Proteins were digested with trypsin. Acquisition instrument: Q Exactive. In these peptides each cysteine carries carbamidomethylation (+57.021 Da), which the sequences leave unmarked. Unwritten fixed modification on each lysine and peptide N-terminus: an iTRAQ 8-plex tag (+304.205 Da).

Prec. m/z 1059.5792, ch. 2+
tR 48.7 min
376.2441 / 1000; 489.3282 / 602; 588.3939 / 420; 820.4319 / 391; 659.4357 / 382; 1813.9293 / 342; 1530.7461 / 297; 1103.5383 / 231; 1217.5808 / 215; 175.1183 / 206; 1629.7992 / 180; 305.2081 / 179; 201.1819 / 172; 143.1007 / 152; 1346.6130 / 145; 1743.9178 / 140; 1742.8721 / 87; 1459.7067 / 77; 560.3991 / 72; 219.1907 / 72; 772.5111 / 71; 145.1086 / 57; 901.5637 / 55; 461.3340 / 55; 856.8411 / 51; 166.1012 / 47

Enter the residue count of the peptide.
Residues: 17.

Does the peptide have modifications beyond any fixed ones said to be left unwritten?
Modifications to report: none.

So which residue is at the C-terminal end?
Arginine, R.

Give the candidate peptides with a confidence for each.
AIVAIENPADVCVISSR
Est. probability: 99%
Runners-up: nothing close

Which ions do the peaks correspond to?
- 175.12: y1
- 820.43: y7
- 1103.54: y10
- 1217.58: y11
- 1346.61: y12
- 1459.71: y13
- 1530.75: y14
- 1629.80: y15
- 1742.87: y16
- 376.24: b1
- 489.33: b2
- 588.39: b3
- 659.44: b4
- 772.51: b5
- 901.56: b6
- 461.33: a2
- 560.40: a3
- 305.21: intact tag

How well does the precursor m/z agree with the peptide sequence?
The error is -0.9 ppm relative to the theoretical m/z of 1059.5801.

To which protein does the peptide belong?
Small ribosomal subunit protein uS2 (LAMR1, R4L845), residues 64 to 80.

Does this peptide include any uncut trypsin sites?
It has none.

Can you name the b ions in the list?
b1, b2, b3, b4, b5 and b6.